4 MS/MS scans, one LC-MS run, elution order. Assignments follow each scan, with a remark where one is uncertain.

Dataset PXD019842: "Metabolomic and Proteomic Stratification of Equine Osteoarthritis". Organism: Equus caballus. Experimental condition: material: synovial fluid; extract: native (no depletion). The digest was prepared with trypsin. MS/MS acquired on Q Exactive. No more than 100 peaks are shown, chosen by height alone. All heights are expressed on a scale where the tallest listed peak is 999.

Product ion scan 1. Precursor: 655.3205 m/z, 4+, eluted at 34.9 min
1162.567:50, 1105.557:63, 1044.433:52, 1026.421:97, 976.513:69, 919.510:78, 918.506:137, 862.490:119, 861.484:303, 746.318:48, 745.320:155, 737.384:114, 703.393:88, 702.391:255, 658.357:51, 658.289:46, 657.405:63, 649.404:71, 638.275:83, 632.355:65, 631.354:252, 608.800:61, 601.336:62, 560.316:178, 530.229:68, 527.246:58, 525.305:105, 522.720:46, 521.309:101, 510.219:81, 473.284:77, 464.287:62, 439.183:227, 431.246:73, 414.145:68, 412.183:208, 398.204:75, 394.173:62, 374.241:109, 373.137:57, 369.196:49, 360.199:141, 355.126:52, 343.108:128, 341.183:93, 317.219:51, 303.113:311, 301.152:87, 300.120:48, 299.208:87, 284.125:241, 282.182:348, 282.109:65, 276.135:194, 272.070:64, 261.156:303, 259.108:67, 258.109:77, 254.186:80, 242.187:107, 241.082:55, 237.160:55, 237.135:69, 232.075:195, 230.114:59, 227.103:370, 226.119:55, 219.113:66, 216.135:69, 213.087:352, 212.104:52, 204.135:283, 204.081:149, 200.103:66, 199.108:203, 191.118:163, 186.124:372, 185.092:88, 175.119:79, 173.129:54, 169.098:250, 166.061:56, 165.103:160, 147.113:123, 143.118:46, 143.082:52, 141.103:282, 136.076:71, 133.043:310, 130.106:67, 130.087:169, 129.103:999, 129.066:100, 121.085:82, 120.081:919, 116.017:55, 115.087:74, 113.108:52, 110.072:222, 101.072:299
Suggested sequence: LKPEPDAQC(+57.02)AAFQEDPDK(+114.03)FLGK, probability 40%
Measured neutral mass: 2617.253 Da
Marked peaks: y1-H2O at 129.103 | imm(F) at 120.081 | y2-H2O at 186.124 | imm(C(cam)) at 133.043 | imm(Q) at 101.072 | y2 at 204.135 | y1-NH3 at 130.087 | y1 at 147.113 | b2 at 242.187 | y3-H2O at 299.208 | imm(F) 13C at 121.085 | y1-H2O 13C at 130.106 | y4 at 464.287 | y3 at 317.219 | y9 at 1162.567

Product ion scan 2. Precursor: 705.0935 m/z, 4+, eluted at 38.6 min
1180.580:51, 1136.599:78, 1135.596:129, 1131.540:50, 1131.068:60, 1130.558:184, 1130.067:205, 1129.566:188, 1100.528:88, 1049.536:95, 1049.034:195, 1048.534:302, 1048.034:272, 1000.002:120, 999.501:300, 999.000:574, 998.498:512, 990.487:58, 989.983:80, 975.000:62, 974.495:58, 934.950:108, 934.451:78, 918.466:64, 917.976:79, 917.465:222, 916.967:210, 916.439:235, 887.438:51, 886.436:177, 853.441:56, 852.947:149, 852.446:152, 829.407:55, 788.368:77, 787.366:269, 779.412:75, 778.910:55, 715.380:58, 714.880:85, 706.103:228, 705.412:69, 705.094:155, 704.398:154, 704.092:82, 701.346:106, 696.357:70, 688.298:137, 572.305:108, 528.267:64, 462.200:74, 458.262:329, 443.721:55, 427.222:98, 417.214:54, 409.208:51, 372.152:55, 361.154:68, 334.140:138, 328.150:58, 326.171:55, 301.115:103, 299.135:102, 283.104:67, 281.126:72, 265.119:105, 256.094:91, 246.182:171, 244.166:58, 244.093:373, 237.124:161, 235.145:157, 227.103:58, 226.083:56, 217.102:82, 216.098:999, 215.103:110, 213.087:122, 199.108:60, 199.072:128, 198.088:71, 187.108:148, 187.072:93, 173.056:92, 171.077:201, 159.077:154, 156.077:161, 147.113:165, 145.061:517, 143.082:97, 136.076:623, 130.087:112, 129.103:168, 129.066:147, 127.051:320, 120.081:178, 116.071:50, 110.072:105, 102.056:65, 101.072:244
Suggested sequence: (+57.02)-DAGASTYVYEFQHRPSFSSVMRPK, probability 45%; or D(+57.02)AGASTYVYEFQHRPSFSSVMRPK, probability 40%
Positional isomers that this scan does not fully resolve.
Measured neutral mass: 2816.345 Da
Marked peaks for the first candidate: a2 at 216.098 | imm(Y) at 136.076 | y16++ 13C at 999.000 | a1 at 145.061 | y16++ at 998.498 | b2 at 244.093 | y17++ 13C at 1048.534 | y16++ 13C2 at 999.501 | y17++ at 1048.034 | imm(Q) at 101.072 | y15++ 13C at 917.465 | y15++ at 916.967 | y18++ 13C at 1130.067 | y17++ 13C2 at 1049.034 | y18++ at 1129.566 | imm(F) at 120.081 | y1-H2O at 129.103 | y1 at 147.113 | int. TY-CO at 237.124 | p++++ at 705.094 | int. AS at 159.077 | y14++ at 852.446 | y14++ 13C at 852.947 | int. SV at 187.108 | int. AG at 129.066 | y10 at 1135.596 | y16++ 13C3 at 1000.002 | y1-NH3 at 130.087 | imm(H) at 110.072 | int. TY at 265.119 | b3 at 301.115 | y17++ 13C3 at 1049.536 | b1 at 173.056 | y12++ at 714.880 | a2 13C at 217.102 | y16-NH3++ at 989.983 | y10 13C at 1136.599 | y13++ 13C at 779.412 | b3-H2O at 283.104 | imm(E) at 102.056 | y2 at 244.166 | y16-NH3++ 13C at 990.487 | y12++ 13C at 715.380 | b2-H2O at 226.083 | b4 at 372.152 | y13++ at 778.910

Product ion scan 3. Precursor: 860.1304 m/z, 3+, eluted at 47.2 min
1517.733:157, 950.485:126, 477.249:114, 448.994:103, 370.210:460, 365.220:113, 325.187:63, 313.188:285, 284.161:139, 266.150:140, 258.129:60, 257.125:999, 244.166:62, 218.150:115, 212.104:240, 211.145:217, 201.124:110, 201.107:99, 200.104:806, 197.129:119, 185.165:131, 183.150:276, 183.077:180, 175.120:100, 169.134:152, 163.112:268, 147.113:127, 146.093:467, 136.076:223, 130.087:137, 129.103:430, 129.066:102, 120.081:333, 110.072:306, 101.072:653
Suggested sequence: (+57.02)-AQLVPLPVSVHVEFAVAATDC(+57.02)VAK, probability 30%
Measured neutral mass: 2577.369 Da
Marked peaks: b2 at 257.125 | a1 at 101.072 | b3 at 370.210 | y1-H2O at 129.103 | imm(F) at 120.081 | imm(H) at 110.072 | int. AVAA at 313.188 | int. PL-CO at 183.150 | int. PL at 211.145 | y14 at 1517.733 | int. VP-CO at 169.134 | int. PVS-H2O at 266.150 | int. PVS at 284.161 | y1-NH3 at 130.087 | y1 at 147.113 | y18++ at 950.485 | int. VP at 197.129 | y2 at 218.150 | y4 at 477.249 | y2-NH3 at 201.124 | b1 at 129.066 | b2 13C at 258.129

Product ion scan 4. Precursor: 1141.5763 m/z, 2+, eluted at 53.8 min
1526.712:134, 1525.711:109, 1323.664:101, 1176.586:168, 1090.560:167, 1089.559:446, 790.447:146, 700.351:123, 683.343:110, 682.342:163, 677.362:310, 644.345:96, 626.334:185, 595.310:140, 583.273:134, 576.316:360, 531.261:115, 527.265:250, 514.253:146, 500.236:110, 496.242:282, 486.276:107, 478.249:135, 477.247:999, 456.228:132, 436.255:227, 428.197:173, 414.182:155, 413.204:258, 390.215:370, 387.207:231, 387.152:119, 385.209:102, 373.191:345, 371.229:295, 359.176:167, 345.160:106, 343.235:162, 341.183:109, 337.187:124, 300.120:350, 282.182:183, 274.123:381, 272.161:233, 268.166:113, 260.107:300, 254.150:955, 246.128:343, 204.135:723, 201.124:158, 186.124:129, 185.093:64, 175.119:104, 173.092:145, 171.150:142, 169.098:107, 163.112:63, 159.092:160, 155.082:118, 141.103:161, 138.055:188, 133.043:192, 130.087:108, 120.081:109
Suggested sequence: unidentified
Measured neutral mass: 2281.138 Da